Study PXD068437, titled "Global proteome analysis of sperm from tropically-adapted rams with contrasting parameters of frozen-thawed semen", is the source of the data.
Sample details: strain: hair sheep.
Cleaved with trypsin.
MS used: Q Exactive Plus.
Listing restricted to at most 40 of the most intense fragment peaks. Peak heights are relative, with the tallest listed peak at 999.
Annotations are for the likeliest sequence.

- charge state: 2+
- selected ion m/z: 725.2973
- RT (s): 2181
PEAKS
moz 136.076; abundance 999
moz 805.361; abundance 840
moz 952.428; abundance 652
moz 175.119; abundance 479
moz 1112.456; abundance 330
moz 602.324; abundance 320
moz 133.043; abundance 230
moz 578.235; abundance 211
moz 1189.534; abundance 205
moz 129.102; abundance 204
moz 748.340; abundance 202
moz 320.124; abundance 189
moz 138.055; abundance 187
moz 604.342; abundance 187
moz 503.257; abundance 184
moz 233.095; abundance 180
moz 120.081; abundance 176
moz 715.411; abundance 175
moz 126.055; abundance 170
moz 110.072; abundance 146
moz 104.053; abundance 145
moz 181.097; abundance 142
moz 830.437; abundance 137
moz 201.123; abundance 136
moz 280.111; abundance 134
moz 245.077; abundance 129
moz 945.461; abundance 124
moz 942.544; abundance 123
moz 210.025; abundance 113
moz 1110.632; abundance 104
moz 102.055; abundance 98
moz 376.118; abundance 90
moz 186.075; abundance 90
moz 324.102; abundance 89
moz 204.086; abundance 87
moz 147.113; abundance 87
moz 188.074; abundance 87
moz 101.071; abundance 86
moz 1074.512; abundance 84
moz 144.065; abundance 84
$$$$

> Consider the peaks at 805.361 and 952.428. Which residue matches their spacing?
Gap: 147.067 | Match: phenylalanine (F) | Residue mass: 147.068

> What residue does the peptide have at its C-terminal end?
The residue is arginine (R).

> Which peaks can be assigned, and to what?
* 175.119 = y1
* 578.235 = y4
* 748.340 = y6
* 805.361 = y7
* 952.428 = y8
* 1112.456 = y9
* 320.124 = b3-H2O
* 324.102 = internal YC(+57.02)
* 101.071 = Q immonium
* 120.081 = F immonium
* 133.043 = C(cam) immonium
* 136.076 = Y immonium

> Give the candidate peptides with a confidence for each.
SSYC(+57.02)FGGIC(+57.02)QDR - almost certain